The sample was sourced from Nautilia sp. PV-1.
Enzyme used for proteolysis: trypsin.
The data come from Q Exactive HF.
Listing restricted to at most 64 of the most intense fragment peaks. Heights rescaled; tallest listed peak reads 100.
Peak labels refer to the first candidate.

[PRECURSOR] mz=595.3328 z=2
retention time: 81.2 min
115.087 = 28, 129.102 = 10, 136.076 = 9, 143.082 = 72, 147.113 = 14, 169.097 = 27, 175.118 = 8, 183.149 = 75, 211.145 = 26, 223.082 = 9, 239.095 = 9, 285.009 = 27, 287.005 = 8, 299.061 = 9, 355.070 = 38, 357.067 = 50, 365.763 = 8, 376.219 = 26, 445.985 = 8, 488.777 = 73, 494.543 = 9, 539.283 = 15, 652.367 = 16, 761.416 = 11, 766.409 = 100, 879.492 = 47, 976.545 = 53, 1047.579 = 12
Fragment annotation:
115.087: a2
129.102: y1-H2O
136.076: imm. Y
143.082: b2
147.113: y1
169.097: AP internal
183.149: PI-CO internal
211.145: PI internal
376.219: y4
488.777: y9++
539.283: y5
652.367: y6
766.409: y7
879.492: y8
976.545: y9
1047.579: y10
Peptide: AAAPINLYGATK [99%]
Modified residues: none
Theoretical neutral mass: 1188.6503 Da
Explained intensity: 76%
Cleavages seen: 8 of 11
Source protein: Polysaccharide biosynthesis protein (NAMH_1609, B9L6K8)
Residues whose order the peaks leave open: G9-T11